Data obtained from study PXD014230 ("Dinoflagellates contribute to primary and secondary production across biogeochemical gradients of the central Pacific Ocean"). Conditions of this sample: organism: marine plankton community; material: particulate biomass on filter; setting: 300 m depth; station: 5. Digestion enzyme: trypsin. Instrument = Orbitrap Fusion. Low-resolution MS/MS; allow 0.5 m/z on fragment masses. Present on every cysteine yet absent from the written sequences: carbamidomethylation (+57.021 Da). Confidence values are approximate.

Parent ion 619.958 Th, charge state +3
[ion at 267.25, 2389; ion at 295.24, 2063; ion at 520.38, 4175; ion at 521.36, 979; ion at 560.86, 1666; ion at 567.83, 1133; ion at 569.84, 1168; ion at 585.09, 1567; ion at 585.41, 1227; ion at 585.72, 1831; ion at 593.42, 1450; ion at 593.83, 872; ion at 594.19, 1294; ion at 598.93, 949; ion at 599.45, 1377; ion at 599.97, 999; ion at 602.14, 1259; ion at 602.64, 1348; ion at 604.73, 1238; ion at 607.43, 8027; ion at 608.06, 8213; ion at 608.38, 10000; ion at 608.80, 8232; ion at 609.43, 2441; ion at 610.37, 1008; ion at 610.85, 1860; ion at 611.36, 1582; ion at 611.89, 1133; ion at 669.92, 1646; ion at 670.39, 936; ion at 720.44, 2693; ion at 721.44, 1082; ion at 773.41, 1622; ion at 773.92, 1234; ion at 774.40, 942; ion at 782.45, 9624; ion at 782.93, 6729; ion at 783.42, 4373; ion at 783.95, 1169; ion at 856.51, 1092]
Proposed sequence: FFADKPDESTLSPEM[+15.9949]K, strong, 90%
Modified residues: oxidation on M15; Explained intensity: 34%; Cleavages seen: 4 of 15; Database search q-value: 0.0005; Order taken from the database: A3-T10, P13-K16
Peak annotations:
[ion at 267.25, 2389 a2; ion at 295.24, 2063 b2; ion at 520.38, 4175 y4; ion at 521.36, 979 y4 13C; ion at 560.86, 1666 b10-H2O++; ion at 567.83, 1133 unassigned; ion at 569.84, 1168 b10++; ion at 585.09, 1567 unassigned; ion at 585.41, 1227 unassigned; ion at 585.72, 1831 unassigned; ion at 593.42, 1450 unassigned; ion at 593.83, 872 unassigned; ion at 594.19, 1294 unassigned; ion at 598.93, 949 unassigned; ion at 599.45, 1377 unassigned; ion at 599.97, 999 unassigned; ion at 602.14, 1259 unassigned; ion at 602.64, 1348 unassigned; ion at 604.73, 1238 unassigned; ion at 607.43, 8027 y5; ion at 608.06, 8213 unassigned; ion at 608.38, 10000 unassigned; ion at 608.80, 8232 unassigned; ion at 609.43, 2441 unassigned; ion at 610.37, 1008 unassigned; ion at 610.85, 1860 unassigned; ion at 611.36, 1582 unassigned; ion at 611.89, 1133 unassigned; ion at 669.92, 1646 b12++; ion at 670.39, 936 unassigned; ion at 720.44, 2693 y6; ion at 721.44, 1082 y6 13C; ion at 773.41, 1622 unassigned; ion at 773.92, 1234 unassigned; ion at 774.40, 942 unassigned; ion at 782.45, 9624 y14++; ion at 782.93, 6729 unassigned; ion at 783.42, 4373 unassigned; ion at 783.95, 1169 unassigned; ion at 856.51, 1092 unassigned]